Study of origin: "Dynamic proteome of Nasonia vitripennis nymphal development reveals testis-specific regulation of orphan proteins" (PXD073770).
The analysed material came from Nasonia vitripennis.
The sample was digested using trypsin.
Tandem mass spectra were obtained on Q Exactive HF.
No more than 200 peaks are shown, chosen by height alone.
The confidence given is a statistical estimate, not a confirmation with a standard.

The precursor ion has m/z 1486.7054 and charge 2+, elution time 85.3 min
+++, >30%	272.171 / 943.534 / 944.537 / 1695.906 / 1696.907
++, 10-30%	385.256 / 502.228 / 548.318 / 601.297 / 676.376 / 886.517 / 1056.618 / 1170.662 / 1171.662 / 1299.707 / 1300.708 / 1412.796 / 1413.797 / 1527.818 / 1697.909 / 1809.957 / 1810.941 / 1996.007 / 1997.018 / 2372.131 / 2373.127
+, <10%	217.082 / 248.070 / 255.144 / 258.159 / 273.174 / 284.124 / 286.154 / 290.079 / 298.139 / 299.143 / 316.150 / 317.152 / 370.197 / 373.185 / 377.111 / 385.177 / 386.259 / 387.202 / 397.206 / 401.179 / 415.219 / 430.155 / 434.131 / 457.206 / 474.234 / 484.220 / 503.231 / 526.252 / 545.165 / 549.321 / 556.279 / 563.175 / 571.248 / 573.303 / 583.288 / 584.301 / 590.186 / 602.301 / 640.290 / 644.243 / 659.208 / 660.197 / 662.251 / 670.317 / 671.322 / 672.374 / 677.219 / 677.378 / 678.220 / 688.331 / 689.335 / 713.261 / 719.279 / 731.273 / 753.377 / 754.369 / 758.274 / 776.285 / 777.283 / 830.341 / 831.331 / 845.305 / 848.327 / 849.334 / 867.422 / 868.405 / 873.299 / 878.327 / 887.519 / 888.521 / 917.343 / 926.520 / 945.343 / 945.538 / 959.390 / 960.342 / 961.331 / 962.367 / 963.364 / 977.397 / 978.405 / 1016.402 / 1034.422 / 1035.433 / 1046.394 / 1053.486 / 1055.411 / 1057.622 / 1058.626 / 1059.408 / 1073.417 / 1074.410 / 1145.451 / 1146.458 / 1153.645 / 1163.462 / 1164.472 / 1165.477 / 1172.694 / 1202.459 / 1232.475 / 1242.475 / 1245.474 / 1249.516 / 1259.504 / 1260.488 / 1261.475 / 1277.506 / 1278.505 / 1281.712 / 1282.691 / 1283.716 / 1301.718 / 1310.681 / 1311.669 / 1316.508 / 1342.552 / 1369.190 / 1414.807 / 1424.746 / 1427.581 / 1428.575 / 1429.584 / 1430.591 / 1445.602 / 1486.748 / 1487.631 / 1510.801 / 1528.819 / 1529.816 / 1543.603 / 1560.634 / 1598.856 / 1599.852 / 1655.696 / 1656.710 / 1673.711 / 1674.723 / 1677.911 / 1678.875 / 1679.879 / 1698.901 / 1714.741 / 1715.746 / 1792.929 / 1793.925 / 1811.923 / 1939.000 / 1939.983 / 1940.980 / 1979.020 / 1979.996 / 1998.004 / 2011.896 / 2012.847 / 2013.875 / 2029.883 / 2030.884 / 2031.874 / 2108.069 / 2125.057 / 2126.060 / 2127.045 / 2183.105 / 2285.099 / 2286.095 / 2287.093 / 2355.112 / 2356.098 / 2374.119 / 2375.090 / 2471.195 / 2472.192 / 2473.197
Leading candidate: DTVWVSC(+57.02)EGENPADIENIGPIQYIPR (very strong)
Theoretical neutral mass: 2971.4022 Da; Mass error: -2.0 ppm; Backbone bonds with an ion: 22 of 25; From protein: Sodium/potassium-transporting ATPase subunit beta-2 (100120521, A0A7M7G561); Protein's organism: Nasonia vitripennis; Precursor neutral mass: 2971.396 Da
Fragment matches:
272.171 → y2
385.256 → y3
548.318 → y4
676.376 → y5
886.517 → y7
943.534 → y8
1056.618 → y9
1170.662 → y10
1299.707 → y11
1412.796 → y12
1527.818 → y13
1598.856 → y14
1695.906 → y15
1809.957 → y16
1939.000 → y17
1996.007 → y18
2125.057 → y19
2285.099 → y20
2372.131 → y21
2471.195 → y22
217.082 → b2
316.150 → b3
502.228 → b4
601.297 → b5
688.331 → b6
977.397 → b8
1034.422 → b9
1163.462 → b10
1277.506 → b11
1445.602 → b13
1560.634 → b14
1673.711 → b15
2029.883 → b18
255.144 → y2-17
926.520 → y8-17
1153.645 → y10-17
1281.712 → y11-18
1282.691 → y11-17
1510.801 → y13-17
1677.911 → y15-18
1678.875 → y15-17
1792.929 → y16-17
2355.112 → y21-17
298.139 → b3-18
484.220 → b4-18
583.288 → b5-18
670.317 → b6-18
830.341 → b7-18
959.390 → b8-18
1016.402 → b9-18
1145.451 → b10-18
1259.504 → b11-18
1260.488 → b11-17
1427.581 → b13-18
1428.575 → b13-17
1543.603 → b14-17
1655.696 → b15-18
2012.847 → b18-17
474.234 → a4
573.303 → a5
1249.516 → a11
248.070 → SC(+57.02) internal
258.159 → VW-28 internal
284.124 → PAD internal
286.154 → VW internal
290.079 → C(+57.02)E internal
373.185 → WVS internal
377.111 → SC(+57.02)E internal
387.202 → TVW internal
397.206 → PADI internal
430.155 → EGEN internal
434.131 → SC(+57.02)EG internal
526.252 → PADIE internal
640.290 → PADIEN internal
273.174 → y2 iso1
299.143 → b3-18 iso1
317.152 → b3 iso1
386.259 → y3 iso1
503.231 → b4 iso1
549.321 → y4 iso1
602.301 → b5 iso1
671.322 → b6-18 iso1
677.378 → y5 iso1
689.335 → b6 iso1
887.519 → y7 iso1
888.521 → y7 iso2
944.537 → y8 iso1
945.538 → y8 iso2
978.405 → b8 iso1
1035.433 → b9 iso1
1057.622 → y9 iso1
1058.626 → y9 iso2
1146.458 → b10-18 iso1
1164.472 → b10 iso1
1165.477 → b10 iso2
1171.662 → y10 iso1
1278.505 → b11 iso1
1300.708 → y11 iso1
1301.718 → y11 iso2
1413.797 → y12 iso1
1414.807 → y12 iso2
1528.819 → y13 iso1
1529.816 → y13 iso2
1599.852 → y14 iso1
1656.710 → b15-18 iso1
1674.723 → b15 iso1
1679.879 → y15-17 iso1
1696.907 → y15 iso1
1697.909 → y15 iso2
1698.901 → y15 iso3
1793.925 → y16-17 iso1
1997.018 → y18 iso1
2030.884 → b18 iso1
2031.874 → b18 iso2
2126.060 → y19 iso1
2286.095 → y20 iso1
2287.093 → y20 iso2
2356.098 → y21-17 iso1
2373.127 → y21 iso1
2374.119 → y21 iso2
2472.192 → y22 iso1
2473.197 → y22 iso2